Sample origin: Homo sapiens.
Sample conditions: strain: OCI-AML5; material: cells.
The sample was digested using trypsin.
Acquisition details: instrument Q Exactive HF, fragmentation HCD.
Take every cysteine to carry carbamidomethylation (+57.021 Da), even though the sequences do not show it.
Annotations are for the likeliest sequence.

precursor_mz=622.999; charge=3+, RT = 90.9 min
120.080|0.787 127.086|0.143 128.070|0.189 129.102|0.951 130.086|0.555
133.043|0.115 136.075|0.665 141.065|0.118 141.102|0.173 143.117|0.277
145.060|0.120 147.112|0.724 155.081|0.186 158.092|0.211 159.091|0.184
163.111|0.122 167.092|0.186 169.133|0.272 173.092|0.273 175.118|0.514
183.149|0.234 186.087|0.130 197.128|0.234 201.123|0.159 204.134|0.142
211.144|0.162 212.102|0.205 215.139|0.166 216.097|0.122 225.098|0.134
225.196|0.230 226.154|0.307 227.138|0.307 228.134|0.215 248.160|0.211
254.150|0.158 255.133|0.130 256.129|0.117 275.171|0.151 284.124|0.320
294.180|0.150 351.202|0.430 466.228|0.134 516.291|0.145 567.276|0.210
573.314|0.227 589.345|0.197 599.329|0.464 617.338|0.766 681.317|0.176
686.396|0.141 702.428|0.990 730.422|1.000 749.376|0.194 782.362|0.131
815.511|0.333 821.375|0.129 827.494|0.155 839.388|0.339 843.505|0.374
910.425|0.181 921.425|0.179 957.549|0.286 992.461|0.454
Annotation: 147.11: y1, 294.18: y2, 351.20: y3, 466.23: y4, 567.28: y5, 681.32: y6, 782.36: y7, 839.39: y8, 910.43: y9, 516.29: b4, 617.34: b5, 730.42: b6, 843.51: b7, 957.55: b8, 129.10: y1-H2O, 130.09: y1-NH3, 821.38: y8-H2O, 599.33: b5-H2O, 589.35: a5, 702.43: a6, 815.51: a7, 155.08: internal-AT-H2O, 158.09: internal-NA-CO, 173.09: internal-AT, 186.09: internal-NA, 197.13: internal-TI-H2O, 215.14: internal-TI, 216.10: internal-TN, 228.13: internal-LN, 120.08: immonium F, 136.08: immonium Y
Best hit: (+26)-RVYATILNAGTNTDGFK, probability 85%
Modifications: an acetaldehyde adduct on the N-terminus | Explained intensity: 63% | Bond coverage: 13 of 16 | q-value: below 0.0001 | Order not shown by the fragments: R1-A4